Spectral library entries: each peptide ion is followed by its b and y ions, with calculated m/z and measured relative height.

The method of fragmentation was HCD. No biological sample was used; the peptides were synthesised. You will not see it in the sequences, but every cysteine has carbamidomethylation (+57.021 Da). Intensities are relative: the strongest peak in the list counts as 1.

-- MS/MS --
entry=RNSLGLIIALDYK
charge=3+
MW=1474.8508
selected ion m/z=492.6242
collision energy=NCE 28
# m/z,Int.,ion
147.1128,0.038,y1+
236.1373,0.007,b4++
264.6481,0.018,b5++
269.6472,0.003,y4++
271.1513,0.004,b2+
305.1658,0.006,y5++
310.1761,0.227,y2+
321.1901,0.046,b6++
358.1833,0.027,b3+
361.7078,0.072,y6++
377.7321,0.059,b7++
418.2498,0.029,y7++
425.2031,0.097,y3+
434.2742,0.022,b8++
469.7927,0.012,b9++
471.2674,0.025,b4+
526.3348,0.008,b10++
528.2889,0.368,b5+
538.2871,0.204,y4+
609.3243,0.622,y5+
641.3729,1.000,b6+
722.4083,0.660,y6+
754.4570,0.553,b7+
835.4924,0.118,y7+
867.5411,0.027,b8+
938.5782,0.012,b9+
1005.5979,0.013,y9+

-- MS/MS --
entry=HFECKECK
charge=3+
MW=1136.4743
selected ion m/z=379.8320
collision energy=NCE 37
# m/z,Int.,ion
147.1128,0.487,y1+
285.1346,1.000,b2+
307.1435,0.358,y2+
414.1772,0.174,b3+
436.1860,0.209,y3+

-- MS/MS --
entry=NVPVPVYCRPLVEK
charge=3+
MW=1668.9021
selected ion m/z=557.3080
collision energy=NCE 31
# m/z,Int.,ion
147.1128,0.025,y1+
214.1186,0.082,b2+
276.1554,0.027,y2+
375.2238,0.005,y3+
532.7815,0.028,y8++
582.3157,0.018,y9++
585.3607,0.015,y5+
630.8421,1.000,y10++
680.3763,0.040,y11++
728.9027,0.180,y12++
741.4617,0.003,y6+
901.4924,0.020,y7+
1064.5558,0.071,y8+
1163.6241,0.019,y9+
1260.6769,0.158,y10+

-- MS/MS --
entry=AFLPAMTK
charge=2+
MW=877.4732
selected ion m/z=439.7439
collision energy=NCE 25
# m/z,Int.,ion
147.1128,0.007,y1+
219.1128,0.598,b2+
248.1605,0.024,y2+
274.1490,0.073,y5++
330.6911,0.135,y6++
332.1969,0.093,b3+
379.2010,0.029,y3+
404.2253,0.010,y7++
450.2381,0.029,y4+
500.2867,0.001,b5+
547.2908,1.000,y5+
660.3749,0.548,y6+
807.4433,0.033,y7+

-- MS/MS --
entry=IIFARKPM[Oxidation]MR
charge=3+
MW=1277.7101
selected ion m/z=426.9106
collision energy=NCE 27
# m/z,Int.,ion
175.1190,0.048,y1+
227.1754,0.063,b2+
275.6274,0.009,y4++
365.2421,0.003,b6++
417.7255,0.011,y6++
453.2440,0.057,y7++
526.7783,1.000,y8++
550.2476,0.012,y4+
583.3203,0.353,y9++
678.3426,0.007,y5+
729.4770,0.006,b6+

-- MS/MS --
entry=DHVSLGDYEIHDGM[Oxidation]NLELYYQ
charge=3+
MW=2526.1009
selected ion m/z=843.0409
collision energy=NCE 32
# m/z,Int.,ion
147.0764,1.000,y1+
253.0931,0.992,b2+
310.1397,0.846,y2+
352.1616,0.806,b3+
439.1936,0.204,b4+
473.2031,0.079,y3+
552.2776,0.087,b5+
609.2991,0.077,b6+
724.3260,0.112,b7+
793.3330,0.124,b14++
850.3545,0.354,b15++
887.3893,0.041,b8+
906.8965,0.184,b16++
971.4178,0.415,b17++
1016.4319,0.087,b9+
1027.9598,0.129,b18++
1109.4915,0.039,b19++
1129.5160,0.115,b10+
1266.5750,0.057,b11+

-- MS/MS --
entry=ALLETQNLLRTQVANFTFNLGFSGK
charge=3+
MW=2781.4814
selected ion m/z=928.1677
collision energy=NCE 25
# m/z,Int.,ion
147.1128,0.433,y1+
185.1284,0.619,b2+
291.1663,0.270,y3+
298.2125,0.352,b3+
495.2562,0.337,y5+
528.3028,0.344,b5+
576.8404,0.449,b10++
608.3402,0.278,y6+
691.3936,0.780,b12++
722.3832,0.426,y7+
740.9277,0.753,b13++
765.3910,0.231,y14++
770.4043,0.333,b7+
776.4463,0.450,b14++
815.9149,0.281,y15++
833.4678,0.227,b15++
869.4516,0.575,y8+
883.4883,0.277,b8+
893.9654,0.475,y16++
950.5074,0.382,y17++
970.4993,1.000,y9+
1064.0709,0.288,y19++
1117.5676,0.485,y10+
1144.6235,0.274,b20++
1178.6240,0.627,y21++
1231.6106,0.611,y11+
1243.1454,0.373,y22++
1299.6874,0.413,y23++
1302.6477,0.776,y12+
1401.7162,0.396,y13+

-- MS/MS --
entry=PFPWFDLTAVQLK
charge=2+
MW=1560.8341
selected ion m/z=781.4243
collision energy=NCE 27
# m/z,Int.,ion
147.1128,0.026,y1+
245.1284,0.171,b2+
260.1969,0.016,y2+
388.2554,0.022,y3+
487.3239,0.021,y4+
659.3637,1.000,y11++
675.3289,0.017,b5+
732.8979,0.123,y12++
772.4927,0.018,y7+
887.5197,0.086,y8+
1004.4876,0.153,b8+
1034.5880,0.207,y9+
1220.6674,0.068,y10+
1317.7201,0.311,y11+

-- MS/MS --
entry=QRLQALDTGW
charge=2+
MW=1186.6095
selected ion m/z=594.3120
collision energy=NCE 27
# m/z,Int.,ion
205.0972,1.000,y1+
262.1186,0.667,y2+
363.1663,0.145,y3+
398.2510,0.051,b3+
413.2325,0.051,b7++
463.7563,0.053,b8++
478.1932,0.107,y4+
526.3096,0.155,b4+
597.3467,0.194,b5+
710.4308,0.418,b6+
825.4577,0.586,b7+
926.5054,0.462,b8+
983.5269,0.763,b9+

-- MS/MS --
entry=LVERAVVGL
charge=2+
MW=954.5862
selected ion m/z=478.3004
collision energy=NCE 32
# m/z,Int.,ion
132.1019,0.504,y1+
189.1234,0.763,y2+
213.1598,0.110,b2+
285.1739,0.047,b5++
288.1918,0.085,y3+
334.7081,0.049,b6++
498.3035,0.109,b4+
569.3406,0.247,b5+
614.3984,0.090,y6+
668.4090,1.000,b6+
743.4410,0.906,y7+
767.4774,0.841,b7+
824.4988,0.532,b8+
842.5094,0.335,y8+

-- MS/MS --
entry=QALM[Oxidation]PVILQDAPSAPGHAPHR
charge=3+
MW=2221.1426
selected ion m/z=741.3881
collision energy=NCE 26
# m/z,Int.,ion
175.1190,0.103,y1+
200.1030,0.064,b2+
309.1670,0.032,y5++
313.1870,0.139,b3+
386.2041,0.105,y7++
409.2306,0.136,y3+
421.7226,0.034,y8++
460.2224,0.092,b4+
480.2677,0.066,y4+
513.7650,0.289,y10++
549.2836,0.152,y11++
656.3436,0.072,b6+
670.8264,0.063,y13++
674.3481,0.029,y6+
727.3684,0.213,y14++
769.4277,0.094,b7+
771.4009,0.372,y7+
783.9104,0.155,y15++
833.4446,0.035,y16++
842.4380,0.053,y8+
881.9710,1.000,y17++
907.4669,0.029,b18++
929.4700,0.054,y9+
955.4887,0.194,y18++
955.9933,0.143,b19++
1012.0308,0.093,y19++
1026.5228,0.360,y10+
1097.5599,0.056,y11+
1196.6344,0.043,b11+
1212.5868,0.057,y12+
1340.6454,0.033,y13+

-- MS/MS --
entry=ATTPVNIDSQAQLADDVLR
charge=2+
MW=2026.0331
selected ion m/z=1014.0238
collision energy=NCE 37
# m/z,Int.,ion
173.0921,0.039,b2+
175.1190,0.543,y1+
274.1397,0.021,b3+
288.2030,0.156,y2+
371.1925,0.017,b4+
387.2714,0.863,y3+
470.2609,0.044,b5+
502.2984,0.877,y4+
584.3038,0.018,b6+
617.3253,0.245,y5+
688.3624,0.453,y6+
801.4465,0.364,y7+
929.5051,0.256,y8+
978.5052,0.013,y18++
1000.5422,0.570,y9+
1128.6007,0.187,y10+
1215.6328,0.851,y11+
1330.6598,1.000,y12+
1443.7438,0.284,y13+
1557.7867,0.379,y14+
1656.8551,0.059,y15+
1753.9080,0.075,y16+